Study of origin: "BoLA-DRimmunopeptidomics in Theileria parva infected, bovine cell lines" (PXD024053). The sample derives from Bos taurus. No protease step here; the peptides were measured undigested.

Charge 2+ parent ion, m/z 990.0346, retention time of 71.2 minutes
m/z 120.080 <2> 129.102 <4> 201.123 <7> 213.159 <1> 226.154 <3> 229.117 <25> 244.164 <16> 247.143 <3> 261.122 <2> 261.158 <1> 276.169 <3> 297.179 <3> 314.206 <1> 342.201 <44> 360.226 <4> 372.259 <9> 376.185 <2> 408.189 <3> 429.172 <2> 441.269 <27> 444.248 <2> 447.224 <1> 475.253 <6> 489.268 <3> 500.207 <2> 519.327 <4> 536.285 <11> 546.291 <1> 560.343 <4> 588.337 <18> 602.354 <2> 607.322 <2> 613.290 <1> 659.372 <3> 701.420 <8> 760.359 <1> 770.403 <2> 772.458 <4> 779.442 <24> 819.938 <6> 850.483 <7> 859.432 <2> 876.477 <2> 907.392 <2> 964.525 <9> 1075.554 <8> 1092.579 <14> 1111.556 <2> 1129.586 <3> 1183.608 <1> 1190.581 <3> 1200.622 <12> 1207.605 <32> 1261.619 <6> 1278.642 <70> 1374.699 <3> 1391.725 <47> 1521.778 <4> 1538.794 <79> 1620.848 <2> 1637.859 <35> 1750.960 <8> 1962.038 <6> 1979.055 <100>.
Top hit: DLIVFLADQNAPYFKPK (prob. 99%)
Modified residues: none; Chemical formula: C95H143N21O25; Precursor mass error: -0.9 ppm; Matched intensity: 93%; Backbone bonds with an ion: 13 of 16; Species: Bos taurus
Labelled peaks: 120.080 (Imm-F); 129.102 (y1-H2O); 201.123 (a2); 213.159 (internal IV); 226.154 (y2-H2O); 229.117 (b2); 244.164 (y2); 247.143 (internal VF); 261.122 (internal PY); 261.158 (internal FL); 276.169 (internal FK); 314.206 (a3); 342.201 (b3); 360.226 (internal IVF); 372.259 (y3); 408.189 (internal PYF); 429.172 (internal ADQN); 441.269 (b4); 447.224 (internal FLAD); 519.327 (y4); 536.285 (internal PYFK); 560.343 (a5); 588.337 (b5); 701.420 (b6); 772.458 (b7); 779.442 (y6); 850.483 (y7); 964.525 (y8); 1075.554 (y9-NH3); 1092.579 (y9); 1129.586 (b10); 1190.581 (y10-NH3); 1200.622 (b11); 1207.605 (y10); 1261.619 (y11-NH3); 1278.642 (y11); 1374.699 (y12-NH3); 1391.725 (y12); 1521.778 (y13-NH3); 1538.794 (y13); 1620.848 (y14-NH3); 1637.859 (y14); 1750.960 (y15); 1979.055 (precursor)